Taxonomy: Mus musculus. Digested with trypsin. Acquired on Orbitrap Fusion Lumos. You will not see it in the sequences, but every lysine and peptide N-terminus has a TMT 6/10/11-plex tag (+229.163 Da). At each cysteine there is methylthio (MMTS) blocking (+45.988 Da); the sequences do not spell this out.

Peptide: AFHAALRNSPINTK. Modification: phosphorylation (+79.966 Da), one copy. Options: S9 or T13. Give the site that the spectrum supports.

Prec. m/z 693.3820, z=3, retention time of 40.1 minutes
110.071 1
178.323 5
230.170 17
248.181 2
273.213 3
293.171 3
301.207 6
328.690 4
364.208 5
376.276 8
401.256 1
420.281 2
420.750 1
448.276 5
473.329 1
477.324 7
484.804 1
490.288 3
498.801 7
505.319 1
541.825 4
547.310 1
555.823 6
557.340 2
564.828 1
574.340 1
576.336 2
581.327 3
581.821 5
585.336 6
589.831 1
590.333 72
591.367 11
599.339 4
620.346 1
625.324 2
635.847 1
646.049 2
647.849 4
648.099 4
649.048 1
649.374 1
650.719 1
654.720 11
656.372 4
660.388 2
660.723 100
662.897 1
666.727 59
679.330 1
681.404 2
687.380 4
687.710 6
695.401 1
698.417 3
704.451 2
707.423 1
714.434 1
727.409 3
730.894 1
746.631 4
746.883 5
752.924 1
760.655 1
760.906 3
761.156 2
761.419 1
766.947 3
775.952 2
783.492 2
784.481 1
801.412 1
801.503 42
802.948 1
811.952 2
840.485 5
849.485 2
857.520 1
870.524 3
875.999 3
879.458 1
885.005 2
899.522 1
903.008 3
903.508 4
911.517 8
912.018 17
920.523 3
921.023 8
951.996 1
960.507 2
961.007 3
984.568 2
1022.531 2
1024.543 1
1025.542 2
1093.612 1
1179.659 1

Result: site S9, AFHAALRNS[Phospho]PINTK. y2 at 477.324, y3 at 591.367 and y5 at 801.503 will fit S9 but will not fit T13.

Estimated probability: 0.99
Annotated peaks: immonium H (110.071), cleaved tag (230.170), a1 (273.213), b3^2+ (293.171), b1 (301.207), b4^2+ (328.690), b5^2+ (364.208), y1 (376.276), y5^2+ (401.256), a2 (420.281), b6^2+ (420.750), b2 (448.276), y2 (477.324), b7-NH3^2+ (490.288), b7^2+ (498.801), b8-NH3^2+ (547.310), b8^2+ (555.823), a3 (557.340), y3-NH3 (574.340), b3 (585.336), b9-H3PO4^2+ (590.333), y3 (591.367), b4 (656.372), parent-H3PO4^3+ (660.723), y10-H3PO4^2+ (662.897), b10-NH3^2+ (679.330), parent-H2O^3+ (687.380), parent-NH3^3+ (687.710), b11-H3PO4^2+ (695.401), y11-H3PO4^2+ (698.417), y4 (704.451), b5 (727.409), y12-H3PO4^2+ (766.947), y5-H2O (783.492), y5-NH3 (784.481), b12^2+ (801.412), y5 (801.503), b13-H3PO4^2+ (802.948), y6-H3PO4 (870.524), y7-H3PO4 (984.568), b8-NH3 (1093.612), b9-H3PO4 (1179.659)